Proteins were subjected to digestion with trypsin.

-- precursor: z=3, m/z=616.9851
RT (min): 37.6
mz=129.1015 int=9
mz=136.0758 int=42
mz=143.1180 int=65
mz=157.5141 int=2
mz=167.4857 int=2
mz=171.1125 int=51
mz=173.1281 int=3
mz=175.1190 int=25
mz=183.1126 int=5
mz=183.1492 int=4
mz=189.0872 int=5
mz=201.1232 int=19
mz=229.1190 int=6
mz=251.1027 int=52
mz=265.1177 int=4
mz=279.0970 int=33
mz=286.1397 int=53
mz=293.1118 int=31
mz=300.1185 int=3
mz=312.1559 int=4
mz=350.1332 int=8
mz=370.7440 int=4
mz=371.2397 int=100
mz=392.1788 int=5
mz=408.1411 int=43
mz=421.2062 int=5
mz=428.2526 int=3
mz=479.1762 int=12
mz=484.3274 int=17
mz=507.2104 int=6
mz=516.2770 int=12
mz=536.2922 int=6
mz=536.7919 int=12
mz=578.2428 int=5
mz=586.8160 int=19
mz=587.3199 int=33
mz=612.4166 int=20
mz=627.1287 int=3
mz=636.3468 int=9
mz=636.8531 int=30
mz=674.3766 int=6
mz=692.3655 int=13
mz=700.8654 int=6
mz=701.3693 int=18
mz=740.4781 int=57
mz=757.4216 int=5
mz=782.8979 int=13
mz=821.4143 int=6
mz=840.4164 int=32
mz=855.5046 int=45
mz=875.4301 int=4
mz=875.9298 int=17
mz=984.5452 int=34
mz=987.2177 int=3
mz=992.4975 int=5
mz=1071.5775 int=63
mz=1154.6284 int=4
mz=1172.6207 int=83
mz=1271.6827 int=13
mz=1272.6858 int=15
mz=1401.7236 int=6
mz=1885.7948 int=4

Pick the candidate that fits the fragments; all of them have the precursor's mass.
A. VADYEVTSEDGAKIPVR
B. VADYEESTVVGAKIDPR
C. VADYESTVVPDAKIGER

The answer is A. Series b and y, matched ions: 20 for A, 10 for B and 9 for C.

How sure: 99%
Interpreted peaks: 136.0758 (Y immonium) | 143.1180 (a2) | 171.1125 (b2) | 173.1281 (internal VT-CO) | 175.1190 (y1) | 183.1126 (internal VT-H2O) | 189.0872 (internal TS) | 201.1232 (internal VT) | 229.1190 (internal EV) | 251.1027 (internal DY-CO) | 265.1177 (internal YE-CO) | 279.0970 (internal DY) | 286.1397 (b3) | 293.1118 (internal YE) | 350.1332 (internal ADY) | 370.7440 (y7++) | 371.2397 (y3) | 392.1788 (internal YEV) | 408.1411 (internal DYE) | 428.2526 (y8++) | 479.1762 (internal ADYE) | 484.3274 (y4) | 507.2104 (internal DYEV) | 536.2922 (y10++) | 578.2428 (b5) | 586.8160 (y11++) | 612.4166 (y5) | 636.3468 (y12++) | 692.3655 (y13-NH3++) | 700.8654 (y13++) | 740.4781 (y7) | 855.5046 (y8) | 875.4301 (y16++) | 984.5452 (y9) | 1071.5775 (y10) | 1154.6284 (y11-H2O) | 1172.6207 (y11) | 1271.6827 (y12) | 1272.6858 (y12 13C)